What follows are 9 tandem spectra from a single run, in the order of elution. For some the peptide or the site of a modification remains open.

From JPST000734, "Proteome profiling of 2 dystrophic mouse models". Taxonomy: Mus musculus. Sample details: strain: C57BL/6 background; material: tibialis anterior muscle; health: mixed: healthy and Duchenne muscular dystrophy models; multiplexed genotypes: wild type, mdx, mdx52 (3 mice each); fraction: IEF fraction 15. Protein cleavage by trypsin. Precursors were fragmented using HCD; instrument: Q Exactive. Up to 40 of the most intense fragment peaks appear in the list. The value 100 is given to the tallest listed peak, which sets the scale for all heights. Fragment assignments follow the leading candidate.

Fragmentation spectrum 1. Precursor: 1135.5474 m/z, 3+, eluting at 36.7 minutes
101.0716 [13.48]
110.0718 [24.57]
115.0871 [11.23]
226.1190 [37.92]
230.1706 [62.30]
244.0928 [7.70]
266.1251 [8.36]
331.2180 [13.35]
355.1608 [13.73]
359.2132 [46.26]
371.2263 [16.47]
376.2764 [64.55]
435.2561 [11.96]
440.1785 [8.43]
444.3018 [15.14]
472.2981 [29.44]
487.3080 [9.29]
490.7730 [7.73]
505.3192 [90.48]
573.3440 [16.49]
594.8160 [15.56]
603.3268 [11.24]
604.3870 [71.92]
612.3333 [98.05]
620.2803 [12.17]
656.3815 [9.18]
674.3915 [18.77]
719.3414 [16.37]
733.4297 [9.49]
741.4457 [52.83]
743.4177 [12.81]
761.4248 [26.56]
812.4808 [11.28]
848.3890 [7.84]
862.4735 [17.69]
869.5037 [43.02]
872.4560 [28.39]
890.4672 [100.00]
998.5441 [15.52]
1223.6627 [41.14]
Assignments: 376.28 (y1), 505.32 (y2), 604.39 (y3), 741.45 (y4), 371.23 (y4++), 812.48 (y5), 869.50 (y6), 435.26 (y6++), 998.54 (y7), 1223.66 (y9), 612.33 (y9++), 359.21 (b1), 472.30 (b2), 573.34 (b3), 674.39 (b4), 761.42 (b5), 890.47 (b6), 487.31 (y2-H2O), 490.77 (y7-H2O++), 603.33 (y9-H2O++), 656.38 (b4-H2O), 743.42 (b5-H2O), 872.46 (b6-H2O), 331.22 (a1), 444.30 (a2), 733.43 (a5), 862.47 (a6), 226.12 (PQ internal), 244.09 (DQ internal), 266.13 (GAH internal), 355.16 (PQE internal), 620.28 (PQEGAH internal), 101.07 (imm(Q)), 110.07 (imm(H)), 230.17 (tag ion)
Ranking:
* (+229.16)-EITTSEP(+15.99)GSSEMGASDQLDPQEGAHVEK(+229.16) with an M+1 precursor - 70%
* (+229.16)-EITTSEPGSSEM(+15.99)GASDQLDPQEGAHVEK(+229.16) with an M+1 precursor - 25%
Neutral mass: 3403.620 Da (M+1 peak)

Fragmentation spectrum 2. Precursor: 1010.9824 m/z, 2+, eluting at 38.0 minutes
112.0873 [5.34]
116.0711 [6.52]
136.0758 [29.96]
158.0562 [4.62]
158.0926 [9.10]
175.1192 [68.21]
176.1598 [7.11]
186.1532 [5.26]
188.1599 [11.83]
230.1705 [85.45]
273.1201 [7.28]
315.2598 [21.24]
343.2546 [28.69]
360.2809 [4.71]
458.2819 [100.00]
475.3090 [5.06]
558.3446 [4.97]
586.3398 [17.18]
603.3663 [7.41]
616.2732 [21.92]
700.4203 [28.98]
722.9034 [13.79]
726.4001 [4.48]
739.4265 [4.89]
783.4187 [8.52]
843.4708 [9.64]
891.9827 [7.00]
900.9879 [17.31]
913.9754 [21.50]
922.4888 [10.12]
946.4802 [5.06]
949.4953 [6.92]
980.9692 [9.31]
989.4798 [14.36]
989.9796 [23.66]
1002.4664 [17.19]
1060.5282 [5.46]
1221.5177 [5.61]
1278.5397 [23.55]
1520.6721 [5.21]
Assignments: 175.12 (y1), 616.27 (y4), 1221.52 (y9), 1278.54 (y10), 343.25 (b1), 458.28 (b2), 158.09 (y1-NH3), 273.12 (y2-NH3), 726.40 (b4-NH3), 783.42 (b5-NH3), 946.48 (b6-NH3), 1060.53 (b7-NH3), 315.26 (a1), 1002.47 (prec-NH3++), 112.09 (imm(R-NH3)), 136.08 (imm(Y)), 230.17 (tag ion)
Ranking:
* (+229.16)-LDQ(+0.98)RGYNAQEYYDR - 90%
Matched intensity: 64%; Neutral mass: 2019.950 Da; Stretches of unproven order: Q3-R4, Y6-E10, Y11-D13

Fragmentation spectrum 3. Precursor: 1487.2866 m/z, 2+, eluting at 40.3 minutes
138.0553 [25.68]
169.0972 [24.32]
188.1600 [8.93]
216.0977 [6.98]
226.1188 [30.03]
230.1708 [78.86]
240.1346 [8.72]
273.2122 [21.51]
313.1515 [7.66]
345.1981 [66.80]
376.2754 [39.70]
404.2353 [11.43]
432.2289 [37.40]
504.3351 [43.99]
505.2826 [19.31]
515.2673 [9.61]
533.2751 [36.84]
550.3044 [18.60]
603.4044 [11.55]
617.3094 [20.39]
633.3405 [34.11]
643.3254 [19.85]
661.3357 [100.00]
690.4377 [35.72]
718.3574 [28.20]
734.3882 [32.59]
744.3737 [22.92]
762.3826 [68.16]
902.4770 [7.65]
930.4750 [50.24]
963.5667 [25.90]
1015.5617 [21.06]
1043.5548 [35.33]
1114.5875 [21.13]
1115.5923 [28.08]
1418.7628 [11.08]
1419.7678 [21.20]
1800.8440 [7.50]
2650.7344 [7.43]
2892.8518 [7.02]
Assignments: 376.28 (y1), 504.34 (y2), 603.40 (y3), 690.44 (y4), 963.57 (y7), 1418.76 (y12), 345.20 (b1), 432.23 (b2), 533.28 (b3), 661.34 (b4), 762.38 (b5), 930.48 (b7), 1043.55 (b8), 1114.59 (b9), 515.27 (b3-H2O), 643.33 (b4-H2O), 744.37 (b5-H2O), 404.24 (a2), 505.28 (a3), 633.34 (a4), 734.39 (a5), 902.48 (a7), 1015.56 (a8), 169.10 (PA internal), 216.10 (QS internal), 226.12 (PQ internal), 240.13 (PAA internal), 313.15 (PQS internal), 230.17 (tag ion), 1115.59 (b9 M+1), 1419.77 (y12 M+1)
Ranking:
* (+229.16)-DSTQTPAIAPQSQPAATDSSVSVQK(+229.16) with an M+1 precursor - 99%
Matched intensity: 87%; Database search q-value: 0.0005; Neutral mass: 2972.559 Da (M+1 peak); Stretches of unproven order: P6-A7, P10-Q13, P14-D18, S19-V21

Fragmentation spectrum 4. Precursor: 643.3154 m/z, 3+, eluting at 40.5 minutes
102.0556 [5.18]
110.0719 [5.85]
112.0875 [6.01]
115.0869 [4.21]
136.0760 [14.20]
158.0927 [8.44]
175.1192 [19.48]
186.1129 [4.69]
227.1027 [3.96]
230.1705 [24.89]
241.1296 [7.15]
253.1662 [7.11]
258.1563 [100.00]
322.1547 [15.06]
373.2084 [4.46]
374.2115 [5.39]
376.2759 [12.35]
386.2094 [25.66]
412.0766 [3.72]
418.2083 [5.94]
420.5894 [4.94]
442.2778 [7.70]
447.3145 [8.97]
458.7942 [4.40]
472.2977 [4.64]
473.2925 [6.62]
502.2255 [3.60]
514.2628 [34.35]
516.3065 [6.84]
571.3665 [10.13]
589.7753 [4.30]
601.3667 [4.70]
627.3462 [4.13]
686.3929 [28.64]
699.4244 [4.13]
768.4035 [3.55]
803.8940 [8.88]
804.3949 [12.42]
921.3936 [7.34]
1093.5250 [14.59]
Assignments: 175.12 (y1), 322.15 (y2), 418.21 (y6++), 571.37 (b2), 686.39 (b3), 1093.53 (b6), 803.89 (b10++), 158.09 (y1-NH3), 258.16 (y2-CH4SO), 502.23 (y4-CH4SO), 386.21 (y6-CH4SO++), 514.26 (EDLR internal), 102.06 (imm(E)), 112.09 (imm(R-NH3)), 136.08 (imm(Y)), 230.17 (tag ion), 804.39 (b10++ M+1)
Ranking:
* (+229.16)-LK(+100.02)DYEDLREDM(+15.99)R - 40%
Neutral mass: 1926.924 Da

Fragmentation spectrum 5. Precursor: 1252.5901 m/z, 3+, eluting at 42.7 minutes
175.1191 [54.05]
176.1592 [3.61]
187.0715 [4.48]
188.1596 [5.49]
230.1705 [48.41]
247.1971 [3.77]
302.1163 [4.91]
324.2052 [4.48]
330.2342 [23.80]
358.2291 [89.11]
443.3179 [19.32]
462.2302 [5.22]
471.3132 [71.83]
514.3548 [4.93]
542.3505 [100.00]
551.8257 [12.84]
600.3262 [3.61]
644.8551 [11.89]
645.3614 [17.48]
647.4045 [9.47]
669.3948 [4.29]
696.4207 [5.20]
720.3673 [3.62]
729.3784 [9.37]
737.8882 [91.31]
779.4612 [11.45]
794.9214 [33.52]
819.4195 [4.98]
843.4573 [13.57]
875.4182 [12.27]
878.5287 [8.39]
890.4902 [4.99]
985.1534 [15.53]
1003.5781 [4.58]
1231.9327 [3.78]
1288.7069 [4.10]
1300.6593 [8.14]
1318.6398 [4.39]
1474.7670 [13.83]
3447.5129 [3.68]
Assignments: 175.12 (y1), 647.40 (y3), 324.21 (y3++), 890.49 (y5), 1003.58 (y6), 551.83 (y7++), 1288.71 (y9), 644.86 (y9++), 1474.77 (y11), 737.89 (y11++), 875.42 (y13++), 358.23 (b1), 471.31 (b2), 542.35 (b3), 696.42 (b5), 843.46 (b6), 729.38 (y11-NH3++), 779.46 (b6-CH4SO), 878.53 (b7-CH4SO), 330.23 (a1), 443.32 (a2), 514.35 (a3), 187.07 (GE internal), 302.12 (PGM(+15.99) internal), 230.17 (tag ion), 645.36 (y9++ M+1)
Ranking:
* (+229.16)-QLAPGM(+15.99)VQQMQSVC(+57.02)SDC(+57.02)N(+0.98)GEGEVINEK(+229.16)DR with an M+1 precursor - 90%
Matched intensity: 86%; Neutral mass: 3754.748 Da (M+1 peak); Stretches of unproven order: P4-G5, V7-D16, C17-N18, G19-E20, G21-E22, N25-E26, K27-D28

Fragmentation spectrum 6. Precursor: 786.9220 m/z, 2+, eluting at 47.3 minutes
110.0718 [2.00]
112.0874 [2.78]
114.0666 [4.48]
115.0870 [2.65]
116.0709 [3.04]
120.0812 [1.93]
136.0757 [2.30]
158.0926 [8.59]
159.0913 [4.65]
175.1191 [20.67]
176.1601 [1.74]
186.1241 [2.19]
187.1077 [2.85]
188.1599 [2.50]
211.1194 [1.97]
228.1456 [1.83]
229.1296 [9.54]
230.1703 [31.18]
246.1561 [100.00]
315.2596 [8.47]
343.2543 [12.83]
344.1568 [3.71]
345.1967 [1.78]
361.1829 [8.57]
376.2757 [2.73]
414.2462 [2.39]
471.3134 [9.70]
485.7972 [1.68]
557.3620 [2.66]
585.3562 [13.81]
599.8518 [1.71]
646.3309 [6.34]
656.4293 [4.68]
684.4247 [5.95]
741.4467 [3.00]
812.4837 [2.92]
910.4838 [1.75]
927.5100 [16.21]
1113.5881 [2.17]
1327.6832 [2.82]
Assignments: 175.12 (y1), 246.16 (y2), 361.18 (y3), 646.33 (y5), 343.25 (b1), 471.31 (b2), 585.36 (b3), 684.42 (b4), 741.45 (b5), 812.48 (b6), 927.51 (b7), 1113.59 (b8), 1327.68 (b10), 158.09 (y1-NH3), 228.15 (y2-H2O), 229.13 (y2-NH3), 344.16 (y3-NH3), 910.48 (b7-NH3), 315.26 (a1), 557.36 (a3), 656.43 (a4), 112.09 (imm(R-NH3)), 159.09 (imm(W)), 230.17 (tag ion)
Ranking:
* (+229.16)-LQNVGADWVN(+0.98)AR - 99%
Matched intensity: 88%; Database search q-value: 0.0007; Neutral mass: 1571.829 Da; Stretches of unproven order: none

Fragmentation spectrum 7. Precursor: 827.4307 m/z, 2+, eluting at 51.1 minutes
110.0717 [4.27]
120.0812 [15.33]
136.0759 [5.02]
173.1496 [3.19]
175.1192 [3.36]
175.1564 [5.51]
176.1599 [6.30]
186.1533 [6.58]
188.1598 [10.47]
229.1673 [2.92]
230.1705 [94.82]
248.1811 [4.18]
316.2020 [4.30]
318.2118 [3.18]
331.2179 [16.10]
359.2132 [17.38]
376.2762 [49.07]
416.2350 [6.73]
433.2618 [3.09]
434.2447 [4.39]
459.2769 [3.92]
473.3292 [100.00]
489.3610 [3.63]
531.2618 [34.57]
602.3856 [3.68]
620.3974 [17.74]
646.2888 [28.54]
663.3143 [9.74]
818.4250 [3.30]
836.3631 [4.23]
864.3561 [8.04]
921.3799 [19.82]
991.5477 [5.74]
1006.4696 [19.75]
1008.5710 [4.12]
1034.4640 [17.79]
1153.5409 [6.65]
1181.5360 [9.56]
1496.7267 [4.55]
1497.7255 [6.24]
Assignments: 376.28 (y1), 473.33 (y2), 620.40 (y3), 1008.57 (y6), 359.21 (b1), 416.24 (b2), 531.26 (b3), 646.29 (b4), 864.36 (b5), 921.38 (b6), 1034.46 (b7), 1181.54 (b8), 602.39 (y3-H2O), 991.55 (y6-NH3), 331.22 (a1), 836.36 (a5), 1006.47 (a7), 1153.54 (a8), 818.43 (prec-H2O++), 120.08 (imm(F)), 230.17 (tag ion)
Ranking:
* (+229.16)-EGDDW(+31.99)GIFPK(+229.16) - 90%
Matched intensity: 84%; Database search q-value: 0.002; Neutral mass: 1652.847 Da; Stretches of unproven order: none

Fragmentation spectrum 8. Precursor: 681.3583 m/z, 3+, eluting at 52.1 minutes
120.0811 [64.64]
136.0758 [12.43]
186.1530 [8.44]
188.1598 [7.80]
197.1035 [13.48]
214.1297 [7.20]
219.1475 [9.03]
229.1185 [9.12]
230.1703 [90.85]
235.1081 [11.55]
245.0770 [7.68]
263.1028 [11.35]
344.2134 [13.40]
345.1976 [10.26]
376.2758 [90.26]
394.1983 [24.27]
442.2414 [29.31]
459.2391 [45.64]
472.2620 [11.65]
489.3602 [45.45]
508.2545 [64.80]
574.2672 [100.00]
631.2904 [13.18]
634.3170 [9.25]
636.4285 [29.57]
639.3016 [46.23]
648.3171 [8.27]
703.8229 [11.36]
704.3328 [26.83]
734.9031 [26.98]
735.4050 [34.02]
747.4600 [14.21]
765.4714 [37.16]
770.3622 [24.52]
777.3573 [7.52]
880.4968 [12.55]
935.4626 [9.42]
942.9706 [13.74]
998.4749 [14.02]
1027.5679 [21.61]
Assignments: 376.28 (y1), 489.36 (y2), 636.43 (y3), 765.47 (y4), 880.50 (y5), 1027.57 (y6), 734.90 (y10++), 344.21 (b1), 459.24 (b2), 574.27 (b3), 631.29 (b4), 394.20 (b5++), 508.25 (b7++), 639.30 (b9++), 703.82 (b10++), 777.36 (b11++), 747.46 (y4-H2O), 770.36 (b5-NH3), 998.47 (b7-NH3), 214.13 (GR internal), 229.12 (ID internal), 235.11 (DF-CO internal), 245.08 (DE internal), 263.10 (DF internal), 442.24 (DGRI internal), 120.08 (imm(F)), 230.17 (tag ion), 735.41 (y10++ M+1)
Ranking:
* (+229.16)-NN(+0.98)DGRIDFDEFLK(+229.16) - 80%
* (+229.16)-N(+0.98)NDGRIDFDEFLK(+229.16) - 20%
Neutral mass: 2041.053 Da

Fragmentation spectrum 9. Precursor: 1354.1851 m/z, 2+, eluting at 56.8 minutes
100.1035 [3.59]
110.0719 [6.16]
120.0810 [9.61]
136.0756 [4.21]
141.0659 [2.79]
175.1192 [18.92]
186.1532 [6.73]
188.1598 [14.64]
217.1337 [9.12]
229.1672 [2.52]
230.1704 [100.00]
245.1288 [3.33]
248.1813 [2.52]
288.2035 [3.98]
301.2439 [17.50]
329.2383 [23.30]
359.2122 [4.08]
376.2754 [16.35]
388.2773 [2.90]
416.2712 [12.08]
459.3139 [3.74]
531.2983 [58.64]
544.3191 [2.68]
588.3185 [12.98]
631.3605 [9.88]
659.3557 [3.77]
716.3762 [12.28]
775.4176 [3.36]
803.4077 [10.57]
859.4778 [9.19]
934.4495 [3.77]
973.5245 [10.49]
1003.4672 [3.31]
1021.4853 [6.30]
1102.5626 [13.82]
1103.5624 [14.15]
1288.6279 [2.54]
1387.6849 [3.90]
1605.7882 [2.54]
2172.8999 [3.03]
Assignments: 175.12 (y1), 288.20 (y2), 544.32 (y5), 859.48 (y8), 973.52 (y9), 1102.56 (y10), 1288.63 (y12), 1387.68 (y13), 329.24 (b1), 416.27 (b2), 531.30 (b3), 588.32 (b4), 659.36 (b5), 716.38 (b6), 803.41 (b7), 934.45 (b8), 1021.49 (b9), 1605.79 (b15), 1003.47 (b9-H2O), 301.24 (a1), 388.28 (a2), 631.36 (a5), 775.42 (a7), 217.13 (PF-CO internal), 245.13 (PF internal), 120.08 (imm(F)), 230.17 (tag ion), 1103.56 (y10 M+1)
Ranking:
* (+229.16)-VSN(+0.98)GAGSMSVSLVADENPFAQGALR - 99%
Matched intensity: 85%; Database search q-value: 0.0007; Neutral mass: 2706.356 Da; Stretches of unproven order: V10-L12, A14-D15, P18-A20, Q21-A23